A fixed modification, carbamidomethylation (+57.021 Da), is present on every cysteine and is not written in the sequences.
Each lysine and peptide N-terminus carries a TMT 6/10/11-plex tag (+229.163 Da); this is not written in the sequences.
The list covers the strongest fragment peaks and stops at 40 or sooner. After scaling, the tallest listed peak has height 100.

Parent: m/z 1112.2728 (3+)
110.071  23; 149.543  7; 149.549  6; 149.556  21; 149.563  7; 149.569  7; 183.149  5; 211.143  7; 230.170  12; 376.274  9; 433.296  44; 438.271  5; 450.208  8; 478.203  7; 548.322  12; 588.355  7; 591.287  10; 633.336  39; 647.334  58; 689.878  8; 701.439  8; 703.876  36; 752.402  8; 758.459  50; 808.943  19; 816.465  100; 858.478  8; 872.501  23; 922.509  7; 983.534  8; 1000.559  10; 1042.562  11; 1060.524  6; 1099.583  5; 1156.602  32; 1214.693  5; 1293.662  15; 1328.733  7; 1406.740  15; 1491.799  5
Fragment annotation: y1 = 376.274, y2 = 433.296, y3 = 548.322, y5 = 758.459, y6 = 872.501, y7 = 1000.559, y9 = 1214.693, y10 = 1328.733, y11 = 1491.799, b4 = 588.355, b5 = 701.439, b6 = 816.465, b8 = 1042.562, b9 = 1099.583, b10 = 1156.602, b11 = 1293.662, b11 2+ = 647.334, b12 = 1406.740, b12 2+ = 703.876, b13 2+ = 752.402, b14 2+ = 808.943, b15 2+ = 858.478, b16 2+ = 922.509, y7-NH3 = 983.534, int(LP-CO) = 183.149, int(LP) = 211.143, int(PIVQ) = 438.271, int(PEGGH) = 478.203, int(PEGGHL) = 591.287, immonium H = 110.071, tag ion = 230.170
Leading candidate: GTVTLDPEGGHLPIVQYNTLQNPIDGK
P(correct): 0.99
Competing matches: none in contention
Molecular formula: C143[13C]8H242N36[15N]2O46
Share of listed intensity explained: 84%
Bond coverage: 20 of 26
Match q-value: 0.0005
From protein: Glucose-methanol-choline oxidoreductase N-terminal domain-containing protein (CTHT_0047270, G0S9V1)
Taxon: Chaetomium thermophilum

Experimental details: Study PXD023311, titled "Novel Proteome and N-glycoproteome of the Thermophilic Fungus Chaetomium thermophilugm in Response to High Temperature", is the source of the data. The sample analysed here came from Thermochaetoides thermophila. The sample: strain: CGMCC 3.17990; material: mycelium; medium: CCM medium; time: 3 days growth; temperature: 30, 50 and 55 °C mixed in one TMT set; fraction: 5. Proteolysis: trypsin. MS/MS on Q Exactive Plus, fragmentation by HCD.